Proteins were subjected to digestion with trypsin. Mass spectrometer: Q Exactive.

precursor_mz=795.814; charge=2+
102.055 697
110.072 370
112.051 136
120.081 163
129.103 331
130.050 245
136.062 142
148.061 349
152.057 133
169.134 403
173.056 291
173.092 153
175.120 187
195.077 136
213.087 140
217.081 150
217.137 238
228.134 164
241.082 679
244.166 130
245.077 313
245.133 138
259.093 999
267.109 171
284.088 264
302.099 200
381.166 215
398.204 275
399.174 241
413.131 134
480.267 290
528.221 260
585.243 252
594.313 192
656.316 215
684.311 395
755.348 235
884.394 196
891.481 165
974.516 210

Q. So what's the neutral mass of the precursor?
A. The m/z less the proton mass (1.00728), all multiplied by 2, is 1589.613 Da.

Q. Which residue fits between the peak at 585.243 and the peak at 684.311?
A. Subtraction gives 99.068, which matches the residue mass of valine (V) (99.068).

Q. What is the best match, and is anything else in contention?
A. NFHEGVAEEEGDEE (prob. 0.99)

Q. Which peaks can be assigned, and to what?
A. imm. E 102.055 | imm. H 110.072 | imm. F 120.081 | y(1)-H2O 130.050 | y(1) 148.061 | internal-GVA 228.134 | y(2)-H2O 259.093 | internal-EGD-H2O 284.088 | internal-EGD 302.099 | b(3)-H2O 381.166 | b(3) 399.174 | b(4) 528.221 | b(5) 585.243 | a(6) 656.316 | b(6) 684.311 | b(7) 755.348 | b(8) 884.394

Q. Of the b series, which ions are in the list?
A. b3, b4, b5, b6, b7 and b8.

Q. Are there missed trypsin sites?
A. Zero.